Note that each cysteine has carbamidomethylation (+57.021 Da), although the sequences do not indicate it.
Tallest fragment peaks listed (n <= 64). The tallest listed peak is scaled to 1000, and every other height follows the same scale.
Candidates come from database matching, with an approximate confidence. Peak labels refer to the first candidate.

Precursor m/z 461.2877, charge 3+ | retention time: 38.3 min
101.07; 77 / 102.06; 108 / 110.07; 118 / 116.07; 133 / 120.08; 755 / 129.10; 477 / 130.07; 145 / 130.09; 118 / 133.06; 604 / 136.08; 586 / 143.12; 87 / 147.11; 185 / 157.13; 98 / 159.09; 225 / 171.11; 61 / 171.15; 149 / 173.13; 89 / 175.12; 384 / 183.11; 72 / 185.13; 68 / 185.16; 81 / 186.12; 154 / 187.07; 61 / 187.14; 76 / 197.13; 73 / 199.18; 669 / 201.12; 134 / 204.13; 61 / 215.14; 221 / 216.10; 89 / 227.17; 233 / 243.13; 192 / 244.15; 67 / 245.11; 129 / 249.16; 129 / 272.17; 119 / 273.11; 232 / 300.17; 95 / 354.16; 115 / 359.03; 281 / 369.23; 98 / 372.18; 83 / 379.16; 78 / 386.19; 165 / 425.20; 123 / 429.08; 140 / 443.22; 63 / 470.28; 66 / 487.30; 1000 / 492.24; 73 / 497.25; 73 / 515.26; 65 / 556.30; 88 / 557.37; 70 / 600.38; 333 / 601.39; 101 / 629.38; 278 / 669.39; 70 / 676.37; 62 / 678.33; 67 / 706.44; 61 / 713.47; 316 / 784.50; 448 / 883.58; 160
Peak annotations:
  175.12 y1
  487.30 y4
  244.15 y4 2+
  600.38 y5
  713.47 y6
  784.50 y7
  883.58 y8
  227.17 b2
  669.39 b6
  470.28 y4-NH3
  199.18 a2
  354.16 int(EE[Methyl]V-H2O)
  372.18 int(EE[Methyl]V)
  443.22 int(EE[Methyl]VA)
  102.06 immonium E
ID: ILEE[Methyl]VAIIPSKR
Estimated confidence: 45%
Other candidates: ILE[Methyl]EVAIIPSKR - 45%
Positional isomers that this scan does not fully resolve.
Measured neutral mass: 1380.841 Da

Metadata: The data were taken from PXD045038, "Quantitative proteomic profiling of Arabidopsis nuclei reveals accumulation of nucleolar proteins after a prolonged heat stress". The sample derives from Arabidopsis thaliana. The sample: strain: Col-0; material: seedling nuclei; time: 15-day-old seedlings; medium: MS medium with 1% sucrose; extract: nuclear protein extract. Proteins were cut into peptides with trypsin. Spectra were acquired on Q Exactive Plus.